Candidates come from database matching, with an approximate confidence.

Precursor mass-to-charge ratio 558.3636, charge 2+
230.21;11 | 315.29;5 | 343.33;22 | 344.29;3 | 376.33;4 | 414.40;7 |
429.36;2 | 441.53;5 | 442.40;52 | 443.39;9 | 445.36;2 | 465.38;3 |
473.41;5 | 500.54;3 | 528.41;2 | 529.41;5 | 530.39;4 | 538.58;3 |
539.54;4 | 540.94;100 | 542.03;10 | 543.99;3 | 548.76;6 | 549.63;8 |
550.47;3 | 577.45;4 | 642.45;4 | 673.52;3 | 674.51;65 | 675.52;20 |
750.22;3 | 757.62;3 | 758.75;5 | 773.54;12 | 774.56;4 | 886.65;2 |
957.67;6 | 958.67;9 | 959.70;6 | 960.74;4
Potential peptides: {"(tmt)-LVPGSGK(tmt)": "90%"}
Mods: a TMT 6/10/11-plex tag on the N-terminus and a TMT 6/10/11-plex tag on K7
Molecular formula: C45[13C]8H92N10[15N]2O13
Monoisotopic mass: 1114.7116 Da
Explained intensity: 50%
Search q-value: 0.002
Protein match: Small ribosomal subunit protein uS9 (rpsI, Q31L34)
Protein's organism: Synechococcus elongatus
Observed mass: 1114.713 Da
Residues the ladder does not order: G4-G6
Labelled peaks:
230.21;11 "none" | 315.29;5 "a1" | 343.33;22 "b1" | 344.29;3 "none" | 376.33;4 "y1" | 414.40;7 "a2" |
429.36;2 "none" | 441.53;5 "none" | 442.40;52 "b2" | 443.39;9 "b2 M+1" | 445.36;2 "none" | 465.38;3 "none" |
473.41;5 "none" | 500.54;3 "none" | 528.41;2 "none" | 529.41;5 "none" | 530.39;4 "none" | 538.58;3 "none" |
539.54;4 "b3" | 540.94;100 "none" | 542.03;10 "none" | 543.99;3 "none" | 548.76;6 "none" | 549.63;8 "precursor-H2O 2+" |
550.47;3 "none" | 577.45;4 "y4" | 642.45;4 "none" | 673.52;3 "none" | 674.51;65 "y5" | 675.52;20 "y5 M+1" |
750.22;3 "none" | 757.62;3 "none" | 758.75;5 "none" | 773.54;12 "y6" | 774.56;4 "y6 M+1" | 886.65;2 "none" |
957.67;6 "none" | 958.67;9 "none" | 959.70;6 "none" | 960.74;4 "none"

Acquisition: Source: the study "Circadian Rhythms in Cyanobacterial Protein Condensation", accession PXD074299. The material is from Synechococcus elongatus PCC 7942 = FACHB-805. Recorded for this sample: strain: PCC 7942; time: dusk; extract: soluble supernatant fraction. The peptides result from digestion with trypsin. Instrument used: Orbitrap Fusion Lumos. Fragmentation used: CID. Expect fragment mass errors of up to 0.5 m/z.